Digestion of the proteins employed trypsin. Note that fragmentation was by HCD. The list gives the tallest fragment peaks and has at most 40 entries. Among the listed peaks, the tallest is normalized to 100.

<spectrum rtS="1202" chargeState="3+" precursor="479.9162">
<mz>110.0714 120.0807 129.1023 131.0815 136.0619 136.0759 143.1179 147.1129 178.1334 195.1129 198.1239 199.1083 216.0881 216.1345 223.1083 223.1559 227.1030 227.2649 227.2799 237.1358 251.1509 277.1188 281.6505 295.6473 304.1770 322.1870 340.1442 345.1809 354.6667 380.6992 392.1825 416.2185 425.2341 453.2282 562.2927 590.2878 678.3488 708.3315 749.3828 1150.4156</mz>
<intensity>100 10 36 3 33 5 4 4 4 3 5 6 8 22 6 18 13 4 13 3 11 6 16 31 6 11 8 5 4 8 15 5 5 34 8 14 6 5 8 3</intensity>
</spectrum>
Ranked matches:
1. HIAMHVAASKPEF (confidence 99%)
Calculated mass: 1436.7235 Da | Cleavages seen: 8 of 12 | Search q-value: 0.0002 | Neutral mass: 1436.727 Da | Order taken from the database: H1-I2, S9-K10, P11-F13
What each peak is:
mz,ion
110.0714,Imm-H
120.0807,Imm-F
198.1239,int. SK-H2O
199.1083,int. PE-CO
216.1345,int. SK
223.1559,a2
227.1030,int. PE
237.1358,int. HV
251.1509,b2
277.1188,y2-H2O
295.6473,b5++
304.1770,b3-H2O
322.1870,b3
340.1442,int. AMH
345.1809,b6++
380.6992,b7++
392.1825,y3
416.2185,b8++
425.2341,a4
453.2282,b4
562.2927,a5
590.2878,b5
678.3488,y6
749.3828,y7